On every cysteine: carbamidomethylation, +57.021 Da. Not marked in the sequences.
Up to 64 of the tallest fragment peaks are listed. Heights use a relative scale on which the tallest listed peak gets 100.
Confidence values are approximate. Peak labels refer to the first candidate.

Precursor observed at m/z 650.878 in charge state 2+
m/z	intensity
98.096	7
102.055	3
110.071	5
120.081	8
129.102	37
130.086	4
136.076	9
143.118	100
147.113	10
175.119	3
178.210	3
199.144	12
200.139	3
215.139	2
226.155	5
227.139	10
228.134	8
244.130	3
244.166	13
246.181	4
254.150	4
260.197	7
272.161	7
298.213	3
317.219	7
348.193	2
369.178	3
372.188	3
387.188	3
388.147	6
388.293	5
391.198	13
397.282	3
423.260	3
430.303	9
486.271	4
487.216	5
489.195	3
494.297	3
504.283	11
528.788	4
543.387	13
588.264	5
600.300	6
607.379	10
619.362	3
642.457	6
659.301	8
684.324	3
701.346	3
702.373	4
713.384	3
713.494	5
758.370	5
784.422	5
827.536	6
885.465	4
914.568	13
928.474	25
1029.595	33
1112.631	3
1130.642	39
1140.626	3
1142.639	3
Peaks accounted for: no assignments
Leading candidate: unidentified
Observed mass: 1299.741 Da

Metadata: The sample was prepared from Borreliella burgdorferi. Sample conditions: run type: fraction series; strain: B31-5A4; extract: total proteome, high pH reversed-phase fractionation; fraction: fraction 3.